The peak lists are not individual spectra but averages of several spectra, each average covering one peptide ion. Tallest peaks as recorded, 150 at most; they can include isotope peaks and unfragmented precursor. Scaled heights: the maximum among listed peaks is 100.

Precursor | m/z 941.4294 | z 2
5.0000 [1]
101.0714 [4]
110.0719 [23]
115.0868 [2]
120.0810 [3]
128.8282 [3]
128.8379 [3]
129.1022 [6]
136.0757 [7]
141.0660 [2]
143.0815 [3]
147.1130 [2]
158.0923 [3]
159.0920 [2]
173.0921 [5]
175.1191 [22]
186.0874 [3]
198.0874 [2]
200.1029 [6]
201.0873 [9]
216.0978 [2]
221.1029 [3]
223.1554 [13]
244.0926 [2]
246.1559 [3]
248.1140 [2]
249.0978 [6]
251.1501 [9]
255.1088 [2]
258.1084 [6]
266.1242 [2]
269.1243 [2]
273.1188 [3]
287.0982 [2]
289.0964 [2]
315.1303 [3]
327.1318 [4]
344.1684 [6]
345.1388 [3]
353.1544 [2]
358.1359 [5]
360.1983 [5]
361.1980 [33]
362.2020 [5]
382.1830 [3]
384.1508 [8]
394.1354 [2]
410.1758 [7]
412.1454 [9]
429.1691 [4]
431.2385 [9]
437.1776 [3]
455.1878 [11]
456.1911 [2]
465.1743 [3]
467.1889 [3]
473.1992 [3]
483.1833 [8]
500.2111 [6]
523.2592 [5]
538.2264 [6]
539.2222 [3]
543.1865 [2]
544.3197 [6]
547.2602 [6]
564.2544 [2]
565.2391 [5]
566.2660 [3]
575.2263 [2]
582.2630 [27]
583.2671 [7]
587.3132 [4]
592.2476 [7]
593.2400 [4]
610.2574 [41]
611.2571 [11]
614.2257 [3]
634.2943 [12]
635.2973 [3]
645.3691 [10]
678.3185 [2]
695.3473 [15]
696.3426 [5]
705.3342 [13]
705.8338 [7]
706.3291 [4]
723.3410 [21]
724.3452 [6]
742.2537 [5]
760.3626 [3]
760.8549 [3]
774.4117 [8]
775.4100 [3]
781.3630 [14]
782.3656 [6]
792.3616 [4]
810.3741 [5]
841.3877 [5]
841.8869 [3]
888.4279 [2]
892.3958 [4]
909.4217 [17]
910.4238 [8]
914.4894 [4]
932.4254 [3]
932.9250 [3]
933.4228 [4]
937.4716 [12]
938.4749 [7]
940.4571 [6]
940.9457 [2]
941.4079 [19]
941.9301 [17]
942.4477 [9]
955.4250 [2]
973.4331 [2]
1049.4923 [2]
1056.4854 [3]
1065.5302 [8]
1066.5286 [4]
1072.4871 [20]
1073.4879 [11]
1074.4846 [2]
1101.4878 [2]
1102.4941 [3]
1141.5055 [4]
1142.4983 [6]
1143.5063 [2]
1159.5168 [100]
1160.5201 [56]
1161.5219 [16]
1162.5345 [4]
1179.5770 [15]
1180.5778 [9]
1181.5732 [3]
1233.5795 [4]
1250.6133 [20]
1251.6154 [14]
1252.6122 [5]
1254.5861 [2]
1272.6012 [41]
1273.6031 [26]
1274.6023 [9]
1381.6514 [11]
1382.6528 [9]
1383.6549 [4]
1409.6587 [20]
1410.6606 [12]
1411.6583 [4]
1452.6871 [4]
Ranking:
1. AEGSQHISYQFSGEWR 99%
Backbone bonds with an ion: 13 of 15
From protein: Uncharacterized protein YfeY (yfeY, P76537)
Protein positions: 152-167
Species: Escherichia coli
What each peak is:
imm. Q 101.0714
imm. H 110.0719
imm. F 120.0810
imm. Y 136.0757
y1-NH3 158.0923
imm. W 159.0920
a2 173.0921
y1 175.1191
SQ-H2O internal 198.0874
b2 201.0873
SQ internal 216.0978
HI-CO internal 223.1554
HI internal 251.1501
GSQ-H2O internal 255.1088
b3 258.1084
QH internal 266.1242
GSQ internal 273.1188
b4-H2O 327.1318
y2-NH3 344.1684
b4 345.1388
SQH internal 353.1544
y2 361.1980
y2 iso1 362.2020
GSQH internal 410.1758
b5-H2O 455.1878
b5-H2O iso1 456.1911
b5 473.1992
y4 547.2602
a6 582.2630
a6 iso1 583.2671
b6-H2O 592.2476
b6 610.2574
b6 iso1 611.2571
y5 634.2943
y5 iso1 635.2973
a7 695.3473
a7 iso1 696.3426
y11(2+) 705.3342
y11(2+) iso1 705.8338
y11(2+) iso2 706.3291
b7 723.3410
b7 iso1 724.3452
y12-H2O(2+) 760.3626
y12-NH3(2+) 760.8549
y6 781.3630
y6 iso1 782.3656
b8-H2O 792.3616
b8 810.3741
y14(2+) 841.3877
y14(2+) iso1 841.8869
y7-NH3 892.3958
y7 909.4217
y7 iso1 910.4238
p-H2O(2+) 932.4254
p-NH3(2+) 932.9250
p-NH3(2+) iso1 933.4228
b9-H2O 955.4250
b9 973.4331
y8 1072.4871
a10 1073.4879
a10 iso1 1074.4846
b10 1101.4878
b10 iso1 1102.4941
y9-H2O 1141.5055
y9-NH3 1142.4983
y9-NH3 iso1 1143.5063
y9 1159.5168
y9 iso1 1160.5201
y9 iso2 1161.5219
y9 iso3 1162.5345
y10-H2O 1254.5861
y10 1272.6012
y10 iso1 1273.6031
y10 iso2 1274.6023
y11 1409.6587
y11 iso1 1410.6606
y11 iso2 1411.6583

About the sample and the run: Taxonomy: Escherichia coli. The technique used to fragment the peptides was HCD.